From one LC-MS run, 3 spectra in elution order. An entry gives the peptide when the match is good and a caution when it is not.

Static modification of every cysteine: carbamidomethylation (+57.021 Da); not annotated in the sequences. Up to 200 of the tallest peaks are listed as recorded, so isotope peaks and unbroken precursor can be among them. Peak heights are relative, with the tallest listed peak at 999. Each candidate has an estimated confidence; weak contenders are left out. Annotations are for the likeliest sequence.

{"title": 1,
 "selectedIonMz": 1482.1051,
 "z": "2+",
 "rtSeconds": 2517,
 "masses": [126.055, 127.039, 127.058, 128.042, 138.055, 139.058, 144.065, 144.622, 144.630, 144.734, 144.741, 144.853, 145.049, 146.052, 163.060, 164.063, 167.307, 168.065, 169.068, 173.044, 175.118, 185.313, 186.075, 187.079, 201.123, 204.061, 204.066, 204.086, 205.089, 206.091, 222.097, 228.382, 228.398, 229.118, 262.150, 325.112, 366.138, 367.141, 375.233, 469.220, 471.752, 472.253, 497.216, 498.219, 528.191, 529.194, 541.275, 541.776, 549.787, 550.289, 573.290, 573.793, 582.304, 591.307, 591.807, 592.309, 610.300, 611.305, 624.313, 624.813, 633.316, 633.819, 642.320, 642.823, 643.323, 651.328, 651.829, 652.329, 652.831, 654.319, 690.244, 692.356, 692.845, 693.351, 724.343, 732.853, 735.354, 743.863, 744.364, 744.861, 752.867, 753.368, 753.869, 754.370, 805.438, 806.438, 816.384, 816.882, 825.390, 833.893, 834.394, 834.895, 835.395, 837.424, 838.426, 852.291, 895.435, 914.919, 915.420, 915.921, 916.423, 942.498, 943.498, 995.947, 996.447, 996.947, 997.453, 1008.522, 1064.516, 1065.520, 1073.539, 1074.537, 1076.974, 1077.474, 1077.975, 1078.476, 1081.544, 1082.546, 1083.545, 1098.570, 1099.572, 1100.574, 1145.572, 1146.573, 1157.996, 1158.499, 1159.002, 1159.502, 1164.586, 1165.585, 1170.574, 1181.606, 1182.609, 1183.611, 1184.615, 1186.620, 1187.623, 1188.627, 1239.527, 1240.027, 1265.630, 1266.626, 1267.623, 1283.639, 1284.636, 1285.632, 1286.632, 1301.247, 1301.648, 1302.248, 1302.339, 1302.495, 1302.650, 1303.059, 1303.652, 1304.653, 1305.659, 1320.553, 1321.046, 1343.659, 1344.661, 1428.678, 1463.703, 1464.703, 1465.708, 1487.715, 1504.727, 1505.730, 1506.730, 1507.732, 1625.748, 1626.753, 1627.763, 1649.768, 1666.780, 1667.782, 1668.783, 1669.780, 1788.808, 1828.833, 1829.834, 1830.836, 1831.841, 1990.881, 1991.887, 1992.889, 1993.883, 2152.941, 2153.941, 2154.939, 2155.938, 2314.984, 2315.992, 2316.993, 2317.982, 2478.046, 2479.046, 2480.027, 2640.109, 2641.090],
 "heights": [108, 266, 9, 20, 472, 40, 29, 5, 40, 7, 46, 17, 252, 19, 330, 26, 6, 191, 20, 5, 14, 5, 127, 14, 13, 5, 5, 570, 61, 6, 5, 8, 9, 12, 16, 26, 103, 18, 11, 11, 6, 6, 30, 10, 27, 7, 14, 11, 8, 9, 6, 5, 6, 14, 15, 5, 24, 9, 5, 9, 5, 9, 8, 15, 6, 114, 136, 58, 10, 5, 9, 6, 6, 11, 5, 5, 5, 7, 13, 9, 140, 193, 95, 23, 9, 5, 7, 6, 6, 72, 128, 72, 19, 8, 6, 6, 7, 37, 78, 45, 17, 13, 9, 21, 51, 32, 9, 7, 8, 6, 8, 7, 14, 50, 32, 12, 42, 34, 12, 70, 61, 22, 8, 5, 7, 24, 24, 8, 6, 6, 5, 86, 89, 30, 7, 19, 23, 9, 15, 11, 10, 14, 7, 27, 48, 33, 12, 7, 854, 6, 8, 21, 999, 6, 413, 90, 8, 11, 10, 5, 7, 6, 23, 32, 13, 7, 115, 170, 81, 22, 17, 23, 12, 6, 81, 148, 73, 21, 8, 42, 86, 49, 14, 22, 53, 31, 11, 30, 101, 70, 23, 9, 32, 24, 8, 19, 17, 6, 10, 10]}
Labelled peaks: 175.118 -> y1 +R; 262.150 -> y2 +S; 375.233 -> y3 +L; 229.118 -> b2 +DL; 497.216 -> b4 +MH; 610.300 -> b5 +L; 201.123 -> a2; 469.220 -> a4; 582.304 -> a5; 138.055 -> oxonium HexNAc fragment; 144.065 -> oxonium HexNAc fragment; 168.065 -> oxonium HexNAc-2H2O; 186.075 -> oxonium HexNAc-H2O; 204.086 -> oxonium HexNAc; 366.138 -> oxonium HexHexNAc; 528.191 -> oxonium Hex2HexNAc; 651.328 -> Y1^2; 752.867 -> Y2^2; 833.893 -> Y3^2; 914.919 -> Y4^2; 995.947 -> Y5^2; 1098.570 -> Y0; 1301.648 -> Y1; 1504.727 -> Y2; 1666.780 -> Y3; 1828.833 -> Y4; 1990.881 -> Y5; 139.058 -> oxonium HexNAc fragment M+1; 169.068 -> oxonium HexNAc-2H2O M+1; 187.079 -> oxonium HexNAc-H2O M+1; 205.089 -> oxonium HexNAc M+1; 206.091 -> oxonium HexNAc M+2; 367.141 -> oxonium HexHexNAc M+1; 498.219 -> b4 M+1; 529.194 -> oxonium Hex2HexNAc M+1; 611.305 -> b5 M+1; 651.829 -> Y1^2 M+1; 652.329 -> Y1^2 M+2; 652.831 -> Y1^2 M+3; 753.368 -> Y2^2 M+1; 753.869 -> Y2^2 M+2; 754.370 -> Y2^2 M+3; 834.394 -> Y3^2 M+1; 834.895 -> Y3^2 M+2; 835.395 -> Y3^2 M+3; 915.420 -> Y4^2 M+1; 915.921 -> Y4^2 M+2; 916.423 -> Y4^2 M+3; 1099.572 -> Y0 M+1; 1100.574 -> Y0 M+2; 1505.730 -> Y2 M+1; 1506.730 -> Y2 M+2; 1507.732 -> Y2 M+3; 1667.782 -> Y3 M+1; 1668.783 -> Y3 M+2; 1669.780 -> Y3 M+3; 1829.834 -> Y4 M+1; 1830.836 -> Y4 M+2; 1831.841 -> Y4 M+3
Proposed peptide: DLMHLN(HexNAc2Hex9)LSR, 0.90

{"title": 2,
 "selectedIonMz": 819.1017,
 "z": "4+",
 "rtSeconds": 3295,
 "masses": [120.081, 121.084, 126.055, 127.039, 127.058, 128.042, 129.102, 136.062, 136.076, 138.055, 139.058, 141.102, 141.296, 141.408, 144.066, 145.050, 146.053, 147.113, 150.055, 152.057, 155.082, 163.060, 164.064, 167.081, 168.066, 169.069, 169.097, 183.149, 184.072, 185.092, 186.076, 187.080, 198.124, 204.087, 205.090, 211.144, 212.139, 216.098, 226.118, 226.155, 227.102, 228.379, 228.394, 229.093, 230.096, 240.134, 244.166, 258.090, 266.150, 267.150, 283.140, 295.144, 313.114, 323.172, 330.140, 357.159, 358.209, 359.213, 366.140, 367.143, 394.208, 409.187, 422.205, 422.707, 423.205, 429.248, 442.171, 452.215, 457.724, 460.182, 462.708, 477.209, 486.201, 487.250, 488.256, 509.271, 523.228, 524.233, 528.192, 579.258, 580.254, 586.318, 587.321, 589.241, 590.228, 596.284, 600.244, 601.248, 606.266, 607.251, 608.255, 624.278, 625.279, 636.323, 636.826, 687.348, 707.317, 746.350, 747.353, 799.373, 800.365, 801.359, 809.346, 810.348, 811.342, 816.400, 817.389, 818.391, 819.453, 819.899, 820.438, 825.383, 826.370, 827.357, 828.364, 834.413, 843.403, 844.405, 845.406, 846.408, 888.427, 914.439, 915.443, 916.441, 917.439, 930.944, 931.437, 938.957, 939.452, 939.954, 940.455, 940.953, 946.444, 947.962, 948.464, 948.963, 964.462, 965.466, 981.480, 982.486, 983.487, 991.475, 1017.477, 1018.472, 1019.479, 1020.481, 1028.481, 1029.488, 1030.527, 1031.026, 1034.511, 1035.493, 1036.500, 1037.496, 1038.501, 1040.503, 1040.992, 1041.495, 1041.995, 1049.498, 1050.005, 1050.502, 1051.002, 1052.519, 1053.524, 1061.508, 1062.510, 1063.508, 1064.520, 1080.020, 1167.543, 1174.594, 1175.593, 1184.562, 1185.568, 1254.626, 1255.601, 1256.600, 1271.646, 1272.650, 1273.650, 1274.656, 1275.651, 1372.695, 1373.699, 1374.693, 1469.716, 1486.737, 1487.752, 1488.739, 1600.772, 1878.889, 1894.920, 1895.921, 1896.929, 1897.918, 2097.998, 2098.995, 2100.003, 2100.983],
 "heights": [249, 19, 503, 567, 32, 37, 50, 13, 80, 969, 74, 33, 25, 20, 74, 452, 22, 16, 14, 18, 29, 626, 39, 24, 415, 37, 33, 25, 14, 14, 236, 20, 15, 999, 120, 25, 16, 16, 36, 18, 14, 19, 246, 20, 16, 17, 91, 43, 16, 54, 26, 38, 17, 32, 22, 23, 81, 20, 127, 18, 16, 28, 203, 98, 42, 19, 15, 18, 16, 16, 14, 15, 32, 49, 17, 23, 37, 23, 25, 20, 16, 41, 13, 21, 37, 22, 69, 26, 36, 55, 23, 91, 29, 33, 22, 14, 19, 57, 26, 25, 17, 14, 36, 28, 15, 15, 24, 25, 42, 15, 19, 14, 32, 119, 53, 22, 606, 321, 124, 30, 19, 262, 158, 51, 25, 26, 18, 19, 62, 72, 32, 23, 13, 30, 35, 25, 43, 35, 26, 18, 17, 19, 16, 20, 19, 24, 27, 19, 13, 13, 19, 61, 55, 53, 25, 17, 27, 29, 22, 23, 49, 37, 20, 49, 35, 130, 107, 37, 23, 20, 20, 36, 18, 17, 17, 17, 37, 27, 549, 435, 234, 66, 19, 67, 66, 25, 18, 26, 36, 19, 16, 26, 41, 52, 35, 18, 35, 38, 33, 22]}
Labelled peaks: 244.166 -> y2 +PK; 358.209 -> y3 +N; 487.250 -> y4 +E; 586.318 -> y5 +V; 746.350 -> y6 +C; 843.403 -> y7 +P; 422.205 -> y7^2; 914.439 -> y8 +A; 1061.508 -> y9 +F; 1174.594 -> y10 +L; 1271.646 -> y11 +P; 636.323 -> y11^2; 1372.695 -> y12 +T; 1486.737 -> y13 +N; 295.144 -> b2 +FF; 409.187 -> b3 +N; 523.228 -> b4 +N; 624.278 -> b5 +T; 834.413 -> b7 +PL; 981.480 -> b8 +F; 1052.519 -> b9 +A; 129.102 -> y1-18; 226.155 -> y2-18; 826.370 -> y7-17; 1469.716 -> y13-17; 606.266 -> b5-18; 607.251 -> b5-17; 817.389 -> b7-17; 964.462 -> b8-17; 1034.511 -> b9-18; 1035.493 -> b9-17; 267.150 -> a2; 596.284 -> a5; 138.055 -> oxonium HexNAc fragment; 144.066 -> oxonium HexNAc fragment; 168.066 -> oxonium HexNAc-2H2O; 186.076 -> oxonium HexNAc-H2O; 204.087 -> oxonium HexNAc; 366.140 -> oxonium HexHexNAc; 528.192 -> oxonium Hex2HexNAc; 947.962 -> Y0^2; 1049.498 -> Y1^2; 1894.920 -> Y0; 2097.998 -> Y1; 141.102 -> int. AP-28; 169.097 -> int. AP; 183.149 -> int. PL-28; 211.144 -> int. PL; 216.098 -> int. NT; 229.093 -> int. NN; 230.096 -> int. PC-28; 258.090 -> int. PC; 330.140 -> int. NNT; 357.159 -> int. PCV; 429.248 -> int. PLFA; 477.209 -> int. FNNT; 486.201 -> int. PCVE; 600.244 -> int. PCVEN; 120.081 -> F immonium; 121.084 -> F immonium M+1; 139.058 -> oxonium HexNAc fragment M+1; 169.069 -> oxonium HexNAc-2H2O M+1; 187.080 -> oxonium HexNAc-H2O M+1; 205.090 -> oxonium HexNAc M+1; 359.213 -> y3 M+1; 367.143 -> oxonium HexHexNAc M+1; 422.707 -> y7^2 M+1; 423.205 -> y7^2 M+2; 488.256 -> y4 M+1; 524.233 -> b4 M+1; 587.321 -> y5 M+1; 601.248 -> int. PCVEN M+1; 608.255 -> b5-17 M+1; 625.279 -> b5 M+1; 636.826 -> y11^2 M+1; 747.353 -> y6 M+1; 818.391 -> b7-17 M+1; 844.405 -> y7 M+1; 845.406 -> y7 M+2; 846.408 -> y7 M+3; 915.443 -> y8 M+1; 916.441 -> y8 M+2; 917.439 -> y8 M+3; 948.464 -> Y0^2 M+1; 948.963 -> Y0^2 M+2; 965.466 -> b8-17 M+1; 982.486 -> b8 M+1; 983.487 -> b8 M+2; 1036.500 -> b9-17 M+1; 1037.496 -> b9-17 M+2; 1038.501 -> b9-17 M+3; 1050.005 -> Y1^2 M+1; 1050.502 -> Y1^2 M+2; 1051.002 -> Y1^2 M+3; 1053.524 -> b9 M+1; 1062.510 -> y9 M+1; 1063.508 -> y9 M+2; 1064.520 -> y9 M+3; 1175.593 -> y10 M+1; 1272.650 -> y11 M+1; 1273.650 -> y11 M+2; 1274.656 -> y11 M+3; 1373.699 -> y12 M+1; 1374.693 -> y12 M+2; 1487.752 -> y13 M+1; 1895.921 -> Y0 M+1; 1896.929 -> Y0 M+2; 1897.918 -> Y0 M+3; 2098.995 -> Y1 M+1; 2100.003 -> Y1 M+2
Proposed peptide: FFN(HexNAc2Hex6)NTPLFAPCVENPK, 0.90

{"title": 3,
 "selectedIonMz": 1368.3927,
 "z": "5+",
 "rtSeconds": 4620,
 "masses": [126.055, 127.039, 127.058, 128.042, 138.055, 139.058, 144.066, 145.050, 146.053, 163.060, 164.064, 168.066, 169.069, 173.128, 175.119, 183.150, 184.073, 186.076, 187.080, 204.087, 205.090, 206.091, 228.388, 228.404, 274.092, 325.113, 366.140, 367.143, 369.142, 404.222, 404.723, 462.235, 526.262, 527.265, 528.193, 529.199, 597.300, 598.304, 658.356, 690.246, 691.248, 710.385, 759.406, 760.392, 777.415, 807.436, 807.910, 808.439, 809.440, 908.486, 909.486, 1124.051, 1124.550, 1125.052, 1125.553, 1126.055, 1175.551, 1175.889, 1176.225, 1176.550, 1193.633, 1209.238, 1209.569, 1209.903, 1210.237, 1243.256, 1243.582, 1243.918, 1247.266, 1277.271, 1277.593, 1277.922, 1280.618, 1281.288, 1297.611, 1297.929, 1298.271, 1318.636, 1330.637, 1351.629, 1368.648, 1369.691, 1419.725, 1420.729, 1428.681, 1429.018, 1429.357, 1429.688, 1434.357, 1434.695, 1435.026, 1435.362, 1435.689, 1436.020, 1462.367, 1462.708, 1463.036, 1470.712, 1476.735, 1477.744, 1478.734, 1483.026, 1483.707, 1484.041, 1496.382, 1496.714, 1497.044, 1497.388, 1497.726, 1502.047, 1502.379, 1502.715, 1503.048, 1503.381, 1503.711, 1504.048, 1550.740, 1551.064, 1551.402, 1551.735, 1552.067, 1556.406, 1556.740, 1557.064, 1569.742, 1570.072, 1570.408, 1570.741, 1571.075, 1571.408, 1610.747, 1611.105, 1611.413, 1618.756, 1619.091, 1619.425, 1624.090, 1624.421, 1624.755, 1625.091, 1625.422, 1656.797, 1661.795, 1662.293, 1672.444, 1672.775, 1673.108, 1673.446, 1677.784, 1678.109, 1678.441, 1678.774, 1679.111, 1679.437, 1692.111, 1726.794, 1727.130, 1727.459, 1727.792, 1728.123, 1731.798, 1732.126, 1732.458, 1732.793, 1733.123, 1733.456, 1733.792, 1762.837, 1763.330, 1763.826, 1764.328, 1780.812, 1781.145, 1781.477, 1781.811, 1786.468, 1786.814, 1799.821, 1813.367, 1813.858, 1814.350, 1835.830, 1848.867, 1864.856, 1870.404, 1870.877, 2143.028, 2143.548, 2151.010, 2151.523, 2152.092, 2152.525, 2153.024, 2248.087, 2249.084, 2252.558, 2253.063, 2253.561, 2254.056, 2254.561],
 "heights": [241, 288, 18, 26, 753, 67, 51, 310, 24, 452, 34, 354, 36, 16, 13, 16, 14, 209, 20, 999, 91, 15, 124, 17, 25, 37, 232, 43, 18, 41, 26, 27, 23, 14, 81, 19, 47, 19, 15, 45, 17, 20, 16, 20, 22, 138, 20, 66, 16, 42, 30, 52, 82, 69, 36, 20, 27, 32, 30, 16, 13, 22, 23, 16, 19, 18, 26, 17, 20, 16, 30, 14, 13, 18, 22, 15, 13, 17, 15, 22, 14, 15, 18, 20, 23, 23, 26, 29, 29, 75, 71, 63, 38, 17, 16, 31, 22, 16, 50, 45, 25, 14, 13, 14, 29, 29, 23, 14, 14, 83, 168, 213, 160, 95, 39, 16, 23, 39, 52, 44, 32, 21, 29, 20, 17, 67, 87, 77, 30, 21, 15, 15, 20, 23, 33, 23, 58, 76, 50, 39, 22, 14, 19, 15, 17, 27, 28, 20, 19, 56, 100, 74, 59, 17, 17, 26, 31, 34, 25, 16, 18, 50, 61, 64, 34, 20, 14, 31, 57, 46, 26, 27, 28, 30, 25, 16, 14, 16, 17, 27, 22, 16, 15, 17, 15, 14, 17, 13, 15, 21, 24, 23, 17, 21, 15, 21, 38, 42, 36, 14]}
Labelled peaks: no assignments
Proposed peptide: unknown

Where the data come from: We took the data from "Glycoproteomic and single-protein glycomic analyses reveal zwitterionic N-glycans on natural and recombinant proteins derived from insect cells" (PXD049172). Species in the dataset: Spodoptera frugiperda and Trichoplusia ni. Sf9 cells grown 4 days in plain IPL-41 medium, lysed in urea, reduced, alkylated and trypsin-digested; C18-SPE cleanup, then IP-HILIC (TSK-Amide 80) glycopeptide fractionation; data-dependent nanoLC-ESI-MS/MS on an Orbitrap Exploris 480. Experimental condition: strain: Sf9; material: whole cell lysate; medium: IPL-41 medium without additives; time: 4 days; extract: tryptic glycopeptides, IP-HILIC enriched; fraction: IP-HILIC fraction 35. The protein sample was treated with trypsin for digestion. The mass spectrometer was Orbitrap Exploris 480.